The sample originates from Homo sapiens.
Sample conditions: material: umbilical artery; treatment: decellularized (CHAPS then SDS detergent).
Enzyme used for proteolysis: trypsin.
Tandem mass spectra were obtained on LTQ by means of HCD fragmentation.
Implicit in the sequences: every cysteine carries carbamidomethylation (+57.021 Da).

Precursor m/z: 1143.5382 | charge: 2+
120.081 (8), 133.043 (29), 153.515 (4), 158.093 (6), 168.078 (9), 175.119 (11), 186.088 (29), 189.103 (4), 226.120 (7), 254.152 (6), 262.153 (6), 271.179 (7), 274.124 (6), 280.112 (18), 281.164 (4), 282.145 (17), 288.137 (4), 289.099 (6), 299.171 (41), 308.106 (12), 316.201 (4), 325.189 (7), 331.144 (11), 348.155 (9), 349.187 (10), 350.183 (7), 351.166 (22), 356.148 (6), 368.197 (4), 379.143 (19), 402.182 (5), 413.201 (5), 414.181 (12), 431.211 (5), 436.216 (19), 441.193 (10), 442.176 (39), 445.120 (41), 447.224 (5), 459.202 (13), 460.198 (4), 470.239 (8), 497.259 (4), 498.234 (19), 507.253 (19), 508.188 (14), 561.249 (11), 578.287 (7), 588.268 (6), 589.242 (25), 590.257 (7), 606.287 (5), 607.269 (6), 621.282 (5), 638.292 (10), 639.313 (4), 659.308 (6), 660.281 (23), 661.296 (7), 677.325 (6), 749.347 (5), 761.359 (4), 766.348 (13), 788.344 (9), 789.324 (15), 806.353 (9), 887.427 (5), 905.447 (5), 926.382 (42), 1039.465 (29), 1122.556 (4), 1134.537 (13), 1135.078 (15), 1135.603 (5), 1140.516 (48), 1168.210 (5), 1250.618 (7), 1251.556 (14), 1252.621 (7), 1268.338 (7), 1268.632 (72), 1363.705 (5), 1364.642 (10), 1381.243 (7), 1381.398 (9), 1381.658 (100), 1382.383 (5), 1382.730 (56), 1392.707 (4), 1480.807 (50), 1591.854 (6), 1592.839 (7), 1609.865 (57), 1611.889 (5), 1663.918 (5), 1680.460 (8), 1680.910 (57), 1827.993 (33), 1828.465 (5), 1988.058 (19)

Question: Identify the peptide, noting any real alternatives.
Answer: QGLCFAEVLQTICQMASSSR (99%)

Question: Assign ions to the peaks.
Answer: immonium F at 120.081, immonium C(cam) at 133.043, a2 at 158.093, b2-H2O at 168.078, y1 at 175.119, b2 at 186.088, y2 at 262.153, a3 at 271.179, int. LC at 274.124, int. CF-CO at 280.112, b3-H2O at 281.164, b3-NH3 at 282.145, int. CQ at 289.099, b3 at 299.171, int. CF at 308.106, int. GLC at 331.144, int. FAE at 348.155, y3 at 349.187, int. CFA at 379.143, int. ICQ at 402.182, a4 at 431.211, y4 at 436.216, b4-H2O at 441.193, b4-NH3 at 442.176, int. FAEV at 447.224, b4 at 459.202, b4 iso1 at 460.198, y5 at 507.253, int. CFAE at 508.188, b5-H2O at 588.268, b5-NH3 at 589.242, y6 at 638.292, b6-NH3 at 660.281, b6-NH3 iso1 at 661.296, y7 at 766.348, b7-H2O at 788.344, b7-NH3 at 789.324, b7 at 806.353, y8 at 926.382, y9 at 1039.465, p-H2O++ at 1134.537, y10 at 1140.516, y11-NH3 at 1251.556, y12-NH3 at 1364.642, y12 at 1381.658

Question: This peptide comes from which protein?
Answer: Fibrillin-2 (FBN2, P35556), residues 2383 to 2402.

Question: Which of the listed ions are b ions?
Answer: b2, b3, b4 and b7.

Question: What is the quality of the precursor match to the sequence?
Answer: With a calculated m/z of 1143.5374, the error comes to +0.7 ppm.